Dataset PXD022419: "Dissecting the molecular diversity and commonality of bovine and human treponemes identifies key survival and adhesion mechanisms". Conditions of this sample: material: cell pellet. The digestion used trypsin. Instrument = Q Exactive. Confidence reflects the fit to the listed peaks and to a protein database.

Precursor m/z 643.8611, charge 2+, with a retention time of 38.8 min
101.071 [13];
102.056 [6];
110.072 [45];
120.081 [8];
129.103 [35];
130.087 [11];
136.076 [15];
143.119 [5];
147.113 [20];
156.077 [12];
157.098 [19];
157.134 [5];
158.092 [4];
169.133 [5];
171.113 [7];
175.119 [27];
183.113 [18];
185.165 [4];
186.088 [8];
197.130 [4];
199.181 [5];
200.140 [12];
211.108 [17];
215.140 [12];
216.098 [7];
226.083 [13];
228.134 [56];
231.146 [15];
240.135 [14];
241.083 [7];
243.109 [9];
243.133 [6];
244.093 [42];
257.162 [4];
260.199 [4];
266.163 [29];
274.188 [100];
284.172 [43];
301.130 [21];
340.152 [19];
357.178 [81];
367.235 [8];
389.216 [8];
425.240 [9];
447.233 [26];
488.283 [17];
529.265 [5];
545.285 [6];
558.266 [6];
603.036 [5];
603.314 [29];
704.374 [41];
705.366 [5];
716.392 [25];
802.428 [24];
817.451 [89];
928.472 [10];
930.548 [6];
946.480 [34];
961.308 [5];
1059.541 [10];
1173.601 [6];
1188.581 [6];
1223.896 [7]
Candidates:
1. INEIIGTVYHK (very strong, 99%)
Intensity explained: 57%
Backbone bonds with an ion: 7 of 10
Protein match: Putative threonine synthase (FUT82_09745, A0A0B7GSZ3)
Stretches of unproven order: I1-N2, G6-V8
Matched peaks:
ion	m/z
Imm-E	102.056
Imm-H	110.072
y1-H2O	129.103
y1-NH3	130.087
Imm-Y	136.076
int IG-CO	143.119
y1	147.113
int IG	171.113
a2	200.140
b2-NH3	211.108
int EI-CO	215.140
int NE-CO	216.098
int NE-H2O	226.083
b2	228.134
int EI	243.133
int NE	244.093
y2-H2O	266.163
y2	284.172
int YH	301.130
b3-NH3	340.152
b3	357.178
y3	447.233
y6	704.374
y7	817.451
y8	930.548
Likely interfering peptide: VGGQETIDVDVR (2+, m/z 644.33): b2 157.098, y1 175.119, y2 274.188, y3 389.216, y4 488.283, y5 603.314, y6 716.392, y8 946.480, y11 1188.581